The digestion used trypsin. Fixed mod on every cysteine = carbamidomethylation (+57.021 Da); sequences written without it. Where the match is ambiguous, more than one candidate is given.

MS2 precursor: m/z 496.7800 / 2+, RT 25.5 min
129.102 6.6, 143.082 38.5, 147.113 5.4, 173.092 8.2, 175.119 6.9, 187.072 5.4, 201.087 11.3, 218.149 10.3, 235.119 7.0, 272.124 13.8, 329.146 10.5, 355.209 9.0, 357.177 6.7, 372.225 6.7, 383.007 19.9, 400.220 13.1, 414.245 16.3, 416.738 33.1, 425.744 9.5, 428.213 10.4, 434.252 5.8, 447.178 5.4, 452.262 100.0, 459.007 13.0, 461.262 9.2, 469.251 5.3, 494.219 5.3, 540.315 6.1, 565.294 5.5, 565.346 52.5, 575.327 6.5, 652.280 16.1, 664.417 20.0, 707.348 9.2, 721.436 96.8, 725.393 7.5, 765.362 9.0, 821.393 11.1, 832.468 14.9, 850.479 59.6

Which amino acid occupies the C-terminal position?
Lysine (K)

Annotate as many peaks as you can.
147.113 y1 +K, 218.149 y2 +A, 355.209 y3 +H, 452.262 y4 +P, 565.346 y5 +L, 664.417 y6 +V, 721.436 y7 +G, 850.479 y8 +E, 425.744 y8++, 461.262 y9++ +A, 143.082 b2 +AA, 272.124 b3 +E, 329.146 b4 +G, 428.213 b5 +V, 129.102 y1-H2O, 434.252 y4-H2O, 832.468 y8-H2O, 416.738 y8-H2O++, 400.220 a5, 173.092 int AE-CO, 187.072 int EG, 201.087 int AE, 235.119 int PH, 357.177 int AEGV

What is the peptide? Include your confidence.
AAEGVLPHAK
Match confidence: very strong, 99%

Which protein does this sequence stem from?
Universal stress protein (C1G86_1192, A0A142VAS6), residues 14 to 23.